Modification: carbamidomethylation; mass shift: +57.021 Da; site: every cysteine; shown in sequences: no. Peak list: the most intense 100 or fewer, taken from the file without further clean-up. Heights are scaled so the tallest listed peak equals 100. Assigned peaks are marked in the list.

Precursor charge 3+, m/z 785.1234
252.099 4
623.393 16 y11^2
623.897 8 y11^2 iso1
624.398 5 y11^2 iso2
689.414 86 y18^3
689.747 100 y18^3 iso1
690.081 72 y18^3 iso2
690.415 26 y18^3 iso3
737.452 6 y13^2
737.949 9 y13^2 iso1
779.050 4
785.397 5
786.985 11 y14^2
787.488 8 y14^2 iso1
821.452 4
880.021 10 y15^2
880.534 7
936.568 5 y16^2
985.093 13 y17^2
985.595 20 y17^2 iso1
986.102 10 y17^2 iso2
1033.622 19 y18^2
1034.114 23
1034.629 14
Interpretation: MGVPPLWVLDVPGLRPLLPQR
Conf.: very likely
Modifications: none | Chemical formula: C111H181N29O25S | Mass error: -0.9 ppm | Explained intensity: 87% | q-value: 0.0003 | Observed mass: 2352.348 Da | Order not shown by the fragments: M1-V3, L9-D10, V11-R21

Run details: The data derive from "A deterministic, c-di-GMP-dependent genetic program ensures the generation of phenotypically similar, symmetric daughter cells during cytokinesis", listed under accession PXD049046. The sample derives from Myxococcus xanthus. Proteolysis: trypsin. Mass spectrometer Orbitrap Exploris 480, fragmentation HCD.